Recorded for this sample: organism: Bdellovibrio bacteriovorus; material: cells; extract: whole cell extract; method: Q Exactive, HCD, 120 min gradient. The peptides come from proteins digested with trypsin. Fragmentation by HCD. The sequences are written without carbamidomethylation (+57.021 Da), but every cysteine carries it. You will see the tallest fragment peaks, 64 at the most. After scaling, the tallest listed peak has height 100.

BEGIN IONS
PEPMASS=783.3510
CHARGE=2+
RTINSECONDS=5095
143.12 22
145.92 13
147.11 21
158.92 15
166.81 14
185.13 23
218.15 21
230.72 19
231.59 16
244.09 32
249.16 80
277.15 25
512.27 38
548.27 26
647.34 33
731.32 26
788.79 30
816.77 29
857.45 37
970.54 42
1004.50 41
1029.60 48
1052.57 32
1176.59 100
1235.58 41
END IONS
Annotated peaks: 147.11 -> y1; 218.15 -> y2; 244.09 -> b2; 548.27 -> y5; 647.34 -> y6; 1235.58 -> y11
Putative IDs:
#1 DQSPMQTMVSNEAK (90%)
Theoretical neutral mass: 1564.6861 Da
Precursor mass error: +0.8 ppm
Matched intensity: 21%
Source protein: Large Ala/Glu-rich protein (Bd1169, Q6MNR9)
Measured neutral mass: 1564.687 Da
Stretches of unproven order: D1-Q2, P4-M8, S10-E12